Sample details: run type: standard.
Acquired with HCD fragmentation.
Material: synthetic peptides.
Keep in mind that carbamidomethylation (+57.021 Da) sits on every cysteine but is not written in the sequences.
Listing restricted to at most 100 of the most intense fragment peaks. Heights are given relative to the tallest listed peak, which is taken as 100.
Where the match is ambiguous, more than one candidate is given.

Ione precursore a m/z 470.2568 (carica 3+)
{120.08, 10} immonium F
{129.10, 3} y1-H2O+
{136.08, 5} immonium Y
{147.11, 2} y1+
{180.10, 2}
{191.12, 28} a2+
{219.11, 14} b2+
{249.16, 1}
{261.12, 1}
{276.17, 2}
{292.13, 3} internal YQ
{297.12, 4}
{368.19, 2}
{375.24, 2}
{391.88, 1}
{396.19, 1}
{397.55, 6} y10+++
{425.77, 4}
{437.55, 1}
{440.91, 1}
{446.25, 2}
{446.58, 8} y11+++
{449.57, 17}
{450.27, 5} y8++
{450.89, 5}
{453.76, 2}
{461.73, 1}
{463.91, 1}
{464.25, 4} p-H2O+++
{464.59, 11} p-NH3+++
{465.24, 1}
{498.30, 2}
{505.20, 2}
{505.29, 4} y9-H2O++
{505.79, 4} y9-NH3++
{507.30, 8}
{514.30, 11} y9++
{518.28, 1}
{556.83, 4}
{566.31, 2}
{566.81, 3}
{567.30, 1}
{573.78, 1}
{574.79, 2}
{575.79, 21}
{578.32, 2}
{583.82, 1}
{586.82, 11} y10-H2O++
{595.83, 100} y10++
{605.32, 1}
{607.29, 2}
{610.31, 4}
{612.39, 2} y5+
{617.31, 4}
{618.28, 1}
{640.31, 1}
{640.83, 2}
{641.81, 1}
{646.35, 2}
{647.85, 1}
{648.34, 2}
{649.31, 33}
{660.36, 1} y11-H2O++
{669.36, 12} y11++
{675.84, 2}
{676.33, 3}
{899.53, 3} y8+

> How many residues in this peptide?
Peptide length = 12 residues.

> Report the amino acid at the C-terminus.
Lysine, i.e. K.

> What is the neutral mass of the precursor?
Neutral mass: 1407.749 Da; formula: (m/z − 1.00728) × 3.

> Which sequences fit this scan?
  AFYQSSILSKHK	firm